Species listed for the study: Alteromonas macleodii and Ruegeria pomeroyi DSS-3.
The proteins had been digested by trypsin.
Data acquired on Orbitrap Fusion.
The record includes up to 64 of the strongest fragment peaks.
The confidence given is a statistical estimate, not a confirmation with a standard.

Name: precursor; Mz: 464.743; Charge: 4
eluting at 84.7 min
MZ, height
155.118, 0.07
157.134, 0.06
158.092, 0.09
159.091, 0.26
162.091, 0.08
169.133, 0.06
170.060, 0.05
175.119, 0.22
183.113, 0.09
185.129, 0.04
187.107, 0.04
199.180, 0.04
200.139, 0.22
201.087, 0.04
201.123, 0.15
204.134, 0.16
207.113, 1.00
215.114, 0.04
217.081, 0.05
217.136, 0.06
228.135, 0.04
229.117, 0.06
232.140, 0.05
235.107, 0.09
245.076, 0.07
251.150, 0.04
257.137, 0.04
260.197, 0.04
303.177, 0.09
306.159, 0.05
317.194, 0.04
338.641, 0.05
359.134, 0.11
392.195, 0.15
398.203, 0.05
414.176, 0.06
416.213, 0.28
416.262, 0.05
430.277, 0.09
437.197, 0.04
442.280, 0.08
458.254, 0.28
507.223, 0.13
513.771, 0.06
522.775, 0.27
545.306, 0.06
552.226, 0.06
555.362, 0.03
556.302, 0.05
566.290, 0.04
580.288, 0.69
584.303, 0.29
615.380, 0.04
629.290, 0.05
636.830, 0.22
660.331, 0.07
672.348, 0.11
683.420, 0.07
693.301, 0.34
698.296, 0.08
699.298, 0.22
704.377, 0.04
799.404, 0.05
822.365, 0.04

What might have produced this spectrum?
KSEAPALDEVRDELAGR
Reliability: secure
Close rivals: none found

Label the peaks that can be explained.
175.119: y1 | 232.140: y2 | 303.177: y3 | 416.262: y4 | 545.306: y5 | 660.331: y6 | 458.254: y8^2 | 522.775: y9^2 | 580.288: y10^2 | 636.830: y11^2 | 672.348: y12^2 | 416.213: b4 | 257.137: b5^2 | 584.303: b6 | 158.092: y1-NH3 | 215.114: y2-NH3 | 799.404: y7-NH3 | 513.771: y9-H2O^2 | 398.203: b4-H2O | 566.290: b6-H2O

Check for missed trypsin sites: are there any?
Uncut after K1 and R11; total 2.